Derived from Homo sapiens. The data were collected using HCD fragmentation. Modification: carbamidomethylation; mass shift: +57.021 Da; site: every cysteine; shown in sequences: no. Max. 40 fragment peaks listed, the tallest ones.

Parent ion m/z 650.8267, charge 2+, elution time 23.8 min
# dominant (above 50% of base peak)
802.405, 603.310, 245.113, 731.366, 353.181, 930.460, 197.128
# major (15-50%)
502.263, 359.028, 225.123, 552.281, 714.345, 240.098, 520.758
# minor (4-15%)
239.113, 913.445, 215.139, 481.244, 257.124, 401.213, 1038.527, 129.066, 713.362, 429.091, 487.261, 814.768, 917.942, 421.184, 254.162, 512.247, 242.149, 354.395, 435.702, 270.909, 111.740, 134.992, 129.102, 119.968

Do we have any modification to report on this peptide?
No modifications to list.

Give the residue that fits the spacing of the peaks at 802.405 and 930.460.
Here the gap is 128.055, a match for glutamine (Q) with its residue mass of 128.059.

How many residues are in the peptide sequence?
Number of residues: 11.

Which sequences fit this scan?
- ELQQAQTTRPE - almost certain

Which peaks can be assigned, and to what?
245.113 y2 +PE; 401.213 y3 +R; 502.263 y4 +T; 603.310 y5 +T; 731.366 y6 +Q; 802.405 y7 +A; 930.460 y8 +Q; 713.362 y6-H2O; 714.345 y6-NH3; 520.758 y9-H2O++; 225.123 b2-H2O; 353.181 b3-H2O; 481.244 b4-H2O; 552.281 b5-H2O; 1038.527 b9-H2O; 215.139 a2; 242.149 LQ internal; 254.162 RP internal; 257.124 QQ internal; 487.261 QTTR internal

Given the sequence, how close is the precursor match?
Calc. m/z 650.8282, error -2.3 ppm.

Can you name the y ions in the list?
y2, y3, y4, y5, y6, y7 and y8.

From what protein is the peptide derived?
PIH1 domain-containing protein 1 (PIH1D1, Q9NWS0), residues 34 to 44.